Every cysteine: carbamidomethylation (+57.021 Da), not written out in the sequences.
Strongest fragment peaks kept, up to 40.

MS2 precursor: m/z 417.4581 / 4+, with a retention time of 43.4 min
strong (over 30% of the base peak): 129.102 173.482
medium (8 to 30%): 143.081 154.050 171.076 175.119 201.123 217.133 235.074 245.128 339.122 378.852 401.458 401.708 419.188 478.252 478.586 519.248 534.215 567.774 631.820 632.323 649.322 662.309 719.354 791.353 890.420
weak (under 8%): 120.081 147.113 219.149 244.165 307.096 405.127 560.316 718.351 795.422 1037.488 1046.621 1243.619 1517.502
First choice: SM(+15.99)GLKPFVEKDEDR (99%)
Chemical formula: C71H115N19O25S
Theoretical neutral mass: 1665.8032 Da
Precursor error: +0.0 ppm
Matched intensity: 42%
Backbone bonds with an ion: 10 of 13
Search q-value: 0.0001
Protein match: alanine--glyoxylate transaminase (CHLRE_06g294650v5, A8JFJ2)
Residues: 336-349
Protein's organism: Chlamydomonas reinhardtii
Order not fixed by the main ion series: S1-M2, G3-L4, E12-D13
Interpreted peaks:
mz,ion
120.08,imm. F
171.08,b2-CH4SO
175.12,y1
235.07,b2
378.85,y9+++
401.46,precursor-CH4SO++++
401.71,precursor-CH4SO++++ iso1
419.19,y3
478.25,y12+++
478.59,y12+++ iso1
519.25,y8++
534.22,y4
567.77,y9++
631.82,y10++
662.31,y5
791.35,y6
890.42,y7
1037.49,y8

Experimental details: The origin of the sample is Chlamydomonas reinhardtii. Conditions of this sample: material: soluble secretome of mating gametes; extract: SDS-PAGE gel slice, tryptic digest. For digestion, trypsin was used. Which instrument and fragmentation? Orbitrap Fusion and HCD.